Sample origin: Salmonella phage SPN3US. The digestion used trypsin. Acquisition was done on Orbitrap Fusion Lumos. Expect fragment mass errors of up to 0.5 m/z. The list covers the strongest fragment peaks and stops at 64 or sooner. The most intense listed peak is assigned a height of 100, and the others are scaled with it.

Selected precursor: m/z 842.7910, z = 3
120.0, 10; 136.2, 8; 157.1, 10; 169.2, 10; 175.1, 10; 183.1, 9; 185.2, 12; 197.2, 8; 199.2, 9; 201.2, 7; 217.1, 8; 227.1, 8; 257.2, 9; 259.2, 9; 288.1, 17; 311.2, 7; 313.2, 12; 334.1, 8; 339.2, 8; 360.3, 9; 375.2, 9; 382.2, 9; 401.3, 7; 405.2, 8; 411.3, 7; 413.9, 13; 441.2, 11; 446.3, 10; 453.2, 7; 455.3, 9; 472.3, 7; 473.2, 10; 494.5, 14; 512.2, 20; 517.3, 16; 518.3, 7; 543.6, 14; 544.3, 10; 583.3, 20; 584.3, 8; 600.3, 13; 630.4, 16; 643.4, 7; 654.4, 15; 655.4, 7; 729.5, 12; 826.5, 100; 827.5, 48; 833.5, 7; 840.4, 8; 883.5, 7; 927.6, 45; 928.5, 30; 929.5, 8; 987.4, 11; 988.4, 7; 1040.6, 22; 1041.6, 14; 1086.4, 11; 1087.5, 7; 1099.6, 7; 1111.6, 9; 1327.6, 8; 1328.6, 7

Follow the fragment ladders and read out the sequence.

The precursor's neutral mass is 2525.351 Da, given m/z 842.7910 and charge 3+.

y series, read from the C-terminus, beginning at water plus a proton (19.018):
y1 175.1: +156.1 = R
y2 288.1: +113.0 = L/I
y3 375.2: +87.1 = S
y4 446.3: +71.1 = A
y5 517.3: +71.0 = A
y6 630.4: +113.1 = L/I
y7 729.5: +99.1 = V
y8 826.5: +97.0 = P
y9 927.6: +101.1 = T
y10 1040.6: +113.0 = L/I
y11 1111.6: +71.0 = A
y13 1327.6: +216.0 = maybe D + T, or E + S; order not shown
Whole peptide (MH+) minus the last y ion: 1198.8 = unidentified residues

With a proton (1.007) as the starting point, the b ladder from the N-terminus reads:
b2 185.2: +184.2 = maybe A + L/I, or P + S; order not shown
b3 313.2: +128.0 = K/Q
b4 441.2: +128.0 = K/Q
b5 512.2: +71.0 = A
b6 583.3: +71.1 = A
b7 654.4: +71.1 = A
b? 840.4: +186.0 = maybe W, or A + D, or E + G, or S + V; order not shown
b? 987.4: +147.0 = perhaps F, or M(+15.99)
b? 1086.4: +99.0 = V

From b 1086.4, y 1327.6 and the neutral mass: 113.4 = L/I

The steps fix [184.2](K/Q)(K/Q)AAA[186.0][147.0]VL[216.0]ALTPVLAASLR, where a mass stands for residues that they leave open. Read L as L or I.

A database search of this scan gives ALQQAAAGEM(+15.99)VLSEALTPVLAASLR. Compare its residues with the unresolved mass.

AL weighs 184.121, for the gap of 184.2.
GE weighs 186.064, for the gap of 186.0.
M(+15.99) weighs 147.035, for the gap of 147.0.
SE weighs 216.075, for the gap of 216.0.
Calculated mass 2525.352 Da; observed 2525.351 Da.

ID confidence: very strong
Fragment ions:
m/z 826.5: y8
m/z 827.5: y8 isotope
m/z 927.6: y9
m/z 928.5: y9 isotope
m/z 1040.6: y10
m/z 583.3: b6
m/z 512.2: b5
m/z 288.1: y2
m/z 517.3: y5
m/z 630.4: y6
m/z 654.4: b7
m/z 1041.6: y10 isotope
m/z 413.9: y8(2+)
m/z 600.3: b12(2+)
m/z 185.2: b2
m/z 313.2: b3
m/z 729.5: y7
m/z 441.2: b4
m/z 1086.4: b11
m/z 987.4: b10
m/z 175.1: y1
m/z 157.1: a2 or y1-H2O
m/z 446.3: y4
m/z 1111.6: y11
m/z 259.2: y5(2+)
m/z 375.2: y3
m/z 584.3: b6 isotope
m/z 840.4: b9
m/z 1327.6: y13
m/z 518.3: y5 isotope
m/z 1328.6: y13 isotope
m/z 1087.5: b11 isotope
m/z 988.4: b10 isotope